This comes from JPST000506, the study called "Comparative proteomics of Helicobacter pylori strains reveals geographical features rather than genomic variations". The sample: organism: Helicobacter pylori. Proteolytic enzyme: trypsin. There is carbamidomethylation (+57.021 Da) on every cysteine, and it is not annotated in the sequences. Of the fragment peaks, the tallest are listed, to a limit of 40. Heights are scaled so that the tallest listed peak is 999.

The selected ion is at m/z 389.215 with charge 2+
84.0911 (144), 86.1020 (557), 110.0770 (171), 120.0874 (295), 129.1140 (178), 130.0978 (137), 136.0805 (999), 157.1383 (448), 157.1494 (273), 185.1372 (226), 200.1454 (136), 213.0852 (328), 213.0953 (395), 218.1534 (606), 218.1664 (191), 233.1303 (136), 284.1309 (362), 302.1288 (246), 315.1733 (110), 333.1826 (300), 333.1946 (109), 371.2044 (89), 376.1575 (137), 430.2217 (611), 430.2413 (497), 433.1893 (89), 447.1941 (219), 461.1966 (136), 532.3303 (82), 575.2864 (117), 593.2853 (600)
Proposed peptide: ALYPDAK [very likely]
Elemental formula: C36H56N8O11; Theoretical neutral mass: 776.4069 Da; Matched intensity: 25%; Bond coverage: 4 of 6
Marked peaks: y2 218.1534, y3 333.1826, y4 430.2217, y5 593.2853, y5-H2O 575.2864